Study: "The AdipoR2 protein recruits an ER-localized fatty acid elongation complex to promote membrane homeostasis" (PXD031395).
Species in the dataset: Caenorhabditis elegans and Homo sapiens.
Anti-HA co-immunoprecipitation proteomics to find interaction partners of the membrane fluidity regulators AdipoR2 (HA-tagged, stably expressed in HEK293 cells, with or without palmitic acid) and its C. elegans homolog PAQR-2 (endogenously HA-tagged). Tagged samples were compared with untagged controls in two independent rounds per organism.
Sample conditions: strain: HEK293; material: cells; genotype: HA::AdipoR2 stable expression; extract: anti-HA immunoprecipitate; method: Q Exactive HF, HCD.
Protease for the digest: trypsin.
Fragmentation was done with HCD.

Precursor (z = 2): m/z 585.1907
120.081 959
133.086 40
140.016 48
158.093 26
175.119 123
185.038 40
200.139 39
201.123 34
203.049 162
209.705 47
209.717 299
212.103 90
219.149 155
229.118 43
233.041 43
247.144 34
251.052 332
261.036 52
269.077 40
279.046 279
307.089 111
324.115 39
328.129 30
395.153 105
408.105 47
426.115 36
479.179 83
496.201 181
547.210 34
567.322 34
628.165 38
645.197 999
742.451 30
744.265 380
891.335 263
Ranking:
* EC(mmts)FVC(mmts)TAC(mmts)R	99%
Formula: C44H72N12O13S6; Theoretical neutral mass: 1168.3666 Da; Precursor error: +0.2 ppm; Cleavages seen: 7 of 8; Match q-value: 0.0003; Protein: Four and a half LIM domains protein 2 (FHL2, Q14192); Residues: 184-192; Protein's organism: Homo sapiens; Neutral mass: 1168.367 Da
Interpreted peaks:
ion	m/z
F immonium	120.08
y1-NH3	158.09
y1	175.12
int FV-CO	219.15
int FV	247.14
a2	251.05
b2-H2O	261.04
b2	279.05
y2-NH3	307.09
y2	324.12
y3	395.15
b3-H2O	408.11
b3	426.12
y4-NH3	479.18
y4	496.20
y5-NH3	628.17
y5	645.20
y6	744.27
y7	891.34